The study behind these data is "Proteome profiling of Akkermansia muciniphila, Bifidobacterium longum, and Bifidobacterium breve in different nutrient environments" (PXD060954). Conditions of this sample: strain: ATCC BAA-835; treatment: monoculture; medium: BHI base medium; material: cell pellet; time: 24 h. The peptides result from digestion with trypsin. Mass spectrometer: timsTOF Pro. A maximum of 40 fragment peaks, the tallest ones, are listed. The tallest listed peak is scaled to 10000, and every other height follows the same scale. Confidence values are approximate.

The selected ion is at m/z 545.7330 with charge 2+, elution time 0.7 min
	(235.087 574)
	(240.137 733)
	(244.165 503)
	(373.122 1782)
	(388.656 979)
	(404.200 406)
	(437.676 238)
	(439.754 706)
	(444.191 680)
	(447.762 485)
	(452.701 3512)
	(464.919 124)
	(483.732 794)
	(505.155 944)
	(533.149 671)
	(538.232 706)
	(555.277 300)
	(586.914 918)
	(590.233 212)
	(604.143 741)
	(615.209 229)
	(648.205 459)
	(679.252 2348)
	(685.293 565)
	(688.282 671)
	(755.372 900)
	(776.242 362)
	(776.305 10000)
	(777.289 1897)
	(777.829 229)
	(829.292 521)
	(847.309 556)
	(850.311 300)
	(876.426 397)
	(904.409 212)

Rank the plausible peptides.
GEKPC[+57.0215]DC[+57.0215]PK
Assignment confidence: 0.99

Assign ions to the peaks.
y2+ +PK 244.17, y3+ +C[+57.0215] 404.20, y5+ +C[+57.0215]D 679.25, y6+ +P 776.31, y6++ 388.66, y7+ +K 904.41, y7++ 452.70, b7+ 847.31, y7-NH3++ 444.19, b7-H2O+ 829.29, int PC[+57.0215]DC[+57.0215] 533.15

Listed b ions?
b7.